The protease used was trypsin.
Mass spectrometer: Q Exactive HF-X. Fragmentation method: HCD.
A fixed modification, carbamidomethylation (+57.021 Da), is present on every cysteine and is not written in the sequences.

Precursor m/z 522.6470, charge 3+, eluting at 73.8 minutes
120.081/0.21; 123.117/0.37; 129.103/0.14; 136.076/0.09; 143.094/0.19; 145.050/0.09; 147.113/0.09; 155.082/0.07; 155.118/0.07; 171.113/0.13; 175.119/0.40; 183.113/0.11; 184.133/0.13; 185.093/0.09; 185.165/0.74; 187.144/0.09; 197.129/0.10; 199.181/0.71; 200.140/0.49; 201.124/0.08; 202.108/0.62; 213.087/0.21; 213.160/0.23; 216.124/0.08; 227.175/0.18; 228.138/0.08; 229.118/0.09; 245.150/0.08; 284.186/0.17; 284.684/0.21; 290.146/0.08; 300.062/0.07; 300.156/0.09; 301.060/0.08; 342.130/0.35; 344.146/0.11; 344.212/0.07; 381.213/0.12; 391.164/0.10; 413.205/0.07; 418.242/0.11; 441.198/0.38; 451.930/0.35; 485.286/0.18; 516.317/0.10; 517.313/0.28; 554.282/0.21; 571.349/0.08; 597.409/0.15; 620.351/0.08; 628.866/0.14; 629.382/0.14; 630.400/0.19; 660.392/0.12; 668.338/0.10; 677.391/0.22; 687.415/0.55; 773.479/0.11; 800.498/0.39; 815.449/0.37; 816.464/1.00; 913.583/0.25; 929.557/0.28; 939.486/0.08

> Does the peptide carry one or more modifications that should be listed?
No modifications to list.

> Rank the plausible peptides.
{"LVPDEVIIGIVKDR": "99%"}

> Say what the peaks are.
a2 at 185.17, y6 at 687.42, y1 at 175.12, y7 at 800.50, internal-VPDE at 441.20, internal-PDE at 342.13, y12^3 at 451.93, y4 at 517.31, y8 at 913.58, b2 at 213.16, y12^2 at 677.39, b5 at 554.28, y5 at 630.40, y11^2 at 628.87, internal-DEV at 344.15, y3 at 418.24, y11-NH3^2 at 620.35, y10^2 at 571.35, y2 at 290.15, y6^2 at 344.21